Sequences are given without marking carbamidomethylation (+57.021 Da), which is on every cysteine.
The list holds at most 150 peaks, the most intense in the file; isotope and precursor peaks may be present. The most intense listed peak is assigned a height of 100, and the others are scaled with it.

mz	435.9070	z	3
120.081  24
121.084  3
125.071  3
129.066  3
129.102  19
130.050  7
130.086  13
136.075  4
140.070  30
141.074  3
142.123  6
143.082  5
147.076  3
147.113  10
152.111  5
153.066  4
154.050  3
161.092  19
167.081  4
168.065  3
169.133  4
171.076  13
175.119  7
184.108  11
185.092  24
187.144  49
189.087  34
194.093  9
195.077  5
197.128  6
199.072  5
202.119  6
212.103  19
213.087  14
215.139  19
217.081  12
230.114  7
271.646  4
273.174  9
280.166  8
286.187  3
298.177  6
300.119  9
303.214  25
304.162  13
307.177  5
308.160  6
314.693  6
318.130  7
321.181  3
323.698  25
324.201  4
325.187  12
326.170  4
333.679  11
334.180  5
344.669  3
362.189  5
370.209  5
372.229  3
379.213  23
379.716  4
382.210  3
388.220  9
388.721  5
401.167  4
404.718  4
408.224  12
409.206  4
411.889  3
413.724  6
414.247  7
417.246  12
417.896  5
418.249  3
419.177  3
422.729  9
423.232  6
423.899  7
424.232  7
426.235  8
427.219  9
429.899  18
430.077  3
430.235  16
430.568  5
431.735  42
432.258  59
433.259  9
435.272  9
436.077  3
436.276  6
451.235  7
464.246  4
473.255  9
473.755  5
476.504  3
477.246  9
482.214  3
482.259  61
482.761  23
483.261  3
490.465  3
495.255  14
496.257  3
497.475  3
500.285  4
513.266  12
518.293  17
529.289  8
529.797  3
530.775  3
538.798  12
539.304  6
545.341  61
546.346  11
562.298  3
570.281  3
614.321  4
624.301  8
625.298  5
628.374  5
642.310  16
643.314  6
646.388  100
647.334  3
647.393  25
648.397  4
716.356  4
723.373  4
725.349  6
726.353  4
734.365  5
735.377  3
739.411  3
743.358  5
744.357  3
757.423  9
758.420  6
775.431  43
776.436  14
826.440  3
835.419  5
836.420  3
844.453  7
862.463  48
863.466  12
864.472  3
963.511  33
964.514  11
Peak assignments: 147.113 [y1], 303.214 [y2], 152.111 [y2^2+], 432.258 [y3], 545.341 [y4], 273.174 [y4^2+], 646.388 [y5], 323.698 [y5^2+], 775.431 [y6], 388.220 [y6^2+], 862.463 [y7], 431.735 [y7^2+], 963.511 [y8], 482.259 [y8^2+], 538.798 [y9^2+], 230.114 [b2], 129.102 [y1-H2O], 130.086 [y1-NH3], 286.187 [y2-NH3], 414.247 [y3-H2O], 628.374 [y5-H2O], 314.693 [y5-H2O^2+], 757.423 [y6-H2O], 379.213 [y6-H2O^2+], 844.453 [y7-H2O], 422.729 [y7-H2O^2+], 473.255 [y8-H2O^2+], 212.103 [b2-H2O], 213.087 [b2-NH3], 325.187 [b3-H2O], 326.170 [b3-NH3], 426.235 [b4-H2O], 427.219 [b4-NH3], 513.266 [b5-H2O], 642.310 [b6-H2O], 743.358 [b7-H2O], 202.119 [a2], 429.899 [prec-H2O^3+], 161.092 [int TS-CO], 171.076 [int TS-H2O], 187.144 [int TI-CO], 189.087 [int TS], 197.128 [int TI-H2O], 199.072 [int SE-H2O], 215.139 [int TI], 217.081 [int SE], 300.119 [int TSE-H2O], 318.130 [int TSE], 419.177 [int TSET], 500.285 [int TIER], 324.201 [y5^2+ isotope], 379.716 [y6-H2O^2+ isotope], 388.721 [y6^2+ isotope], 423.232 [y7-H2O^2+ isotope], 430.235 [prec-H2O^3+ isotope], 430.568 [prec-H2O^3+ 2nd isotope], 433.259 [y3 isotope], 473.755 [y8-H2O^2+ isotope], 482.761 [y8^2+ isotope], 483.261 [y8^2+ 2nd isotope], 539.304 [y9^2+ isotope], 546.346 [y4 isotope], 643.314 [b6-H2O isotope], 647.393 [y5 isotope], 648.397 [y5 2nd isotope], 744.357 [b7-H2O isotope], 758.420 [y6-H2O isotope], 776.436 [y6 isotope], 863.466 [y7 isotope], 864.472 [y7 2nd isotope], 964.514 [y8 isotope]
Putative IDs:
- QTITSETIERK, probability 0.99
Modifications: none; Elemental formula: C54H96N16O21; Precursor mass error: +4.3 ppm; Intensity explained: 71%; Bond coverage: 9 of 10; Species: Trichoplusia ni; Measured neutral mass: 1304.699 Da; Order not fixed by the main ion series: Q1-T2

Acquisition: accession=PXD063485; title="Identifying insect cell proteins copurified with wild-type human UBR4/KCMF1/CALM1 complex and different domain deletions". The biological source of the sample is Trichoplusia ni. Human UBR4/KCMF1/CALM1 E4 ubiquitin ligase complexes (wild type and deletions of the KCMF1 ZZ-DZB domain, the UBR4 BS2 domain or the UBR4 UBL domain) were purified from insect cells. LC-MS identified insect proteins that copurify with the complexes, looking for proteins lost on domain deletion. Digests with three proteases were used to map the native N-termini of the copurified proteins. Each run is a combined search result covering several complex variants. Sample conditions: strain: High Five cells; material: purified recombinant human UBR4/KCMF1/CALM1 complex with copurified insect proteins; extract: HisTrap affinity and size-exclusion purification. Digested with trypsin. Fragment spectra were generated by HCD and measured on Orbitrap Exploris 480.